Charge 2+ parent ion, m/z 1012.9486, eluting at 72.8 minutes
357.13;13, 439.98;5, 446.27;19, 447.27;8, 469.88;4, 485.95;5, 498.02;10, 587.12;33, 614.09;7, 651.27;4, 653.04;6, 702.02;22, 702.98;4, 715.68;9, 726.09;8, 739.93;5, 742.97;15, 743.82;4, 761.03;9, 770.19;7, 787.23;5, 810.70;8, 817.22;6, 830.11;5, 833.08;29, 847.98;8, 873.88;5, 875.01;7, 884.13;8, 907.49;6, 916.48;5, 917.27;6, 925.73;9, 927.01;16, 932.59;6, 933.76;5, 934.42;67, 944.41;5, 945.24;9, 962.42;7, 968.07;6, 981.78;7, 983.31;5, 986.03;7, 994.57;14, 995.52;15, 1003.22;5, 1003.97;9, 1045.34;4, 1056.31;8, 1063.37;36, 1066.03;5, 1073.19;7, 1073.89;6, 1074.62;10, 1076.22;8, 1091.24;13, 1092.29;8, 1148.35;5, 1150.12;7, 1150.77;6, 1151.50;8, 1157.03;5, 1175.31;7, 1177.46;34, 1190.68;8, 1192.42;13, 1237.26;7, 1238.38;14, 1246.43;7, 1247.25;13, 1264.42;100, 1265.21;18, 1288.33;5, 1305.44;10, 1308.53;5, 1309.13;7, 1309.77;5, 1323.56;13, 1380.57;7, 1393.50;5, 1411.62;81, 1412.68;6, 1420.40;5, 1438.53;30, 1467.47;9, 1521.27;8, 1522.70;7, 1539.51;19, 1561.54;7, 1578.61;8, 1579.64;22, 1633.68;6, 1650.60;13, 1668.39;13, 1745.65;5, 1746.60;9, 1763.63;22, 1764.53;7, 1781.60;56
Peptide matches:
1) VGTC[Nethylmaleimide]QFSNETMDTELPK - near certain, 99%
Mods: N-ethylmaleimide on C4
Molecular formula: C85H133N21O32S2
Calculated mass: 2023.8867 Da
Mass error: -2.0 ppm
Assignments: 357.13 y3 +LPK, 587.12 y5 +TE, 702.02 y6 +D, 833.08 y7 +M, 934.42 y8 +T, 1063.37 y9 +E, 1177.46 y10 +N, 1264.42 y11 +S, 1411.62 y12 +F, 884.13 y14^2 +C[Nethylmaleimide]Q, 614.09 b5, 761.03 b6 +F, 962.42 b8 +SN, 1091.24 b9 +E, 1192.42 b10 +T, 1323.56 b11 +M, 1438.53 b12 +D, 1668.39 b14 +TE, 1781.60 b15 +L, 916.48 y8-H2O, 917.27 y8-NH3, 1045.34 y9-H2O, 1246.43 y11-H2O, 1393.50 y12-H2O, 830.11 b7-H2O, 944.41 b8-H2O, 945.24 b8-NH3, 1073.19 b9-H2O, 1175.31 b10-NH3, 1305.44 b11-H2O, 1420.40 b12-H2O, 1650.60 b14-H2O, 1763.63 b15-H2O, 1539.51 b13 or y13, 1003.97 parent-H2O^2, 702.98 y6 M+1, 1092.29 b9 M+1, 1412.68 y12 M+1

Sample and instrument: Peptides were produced with trypsin as the protease. Acquisition details: instrument Orbitrap Fusion Lumos, fragmentation CID. Expect fragment mass errors of up to 0.5 m/z.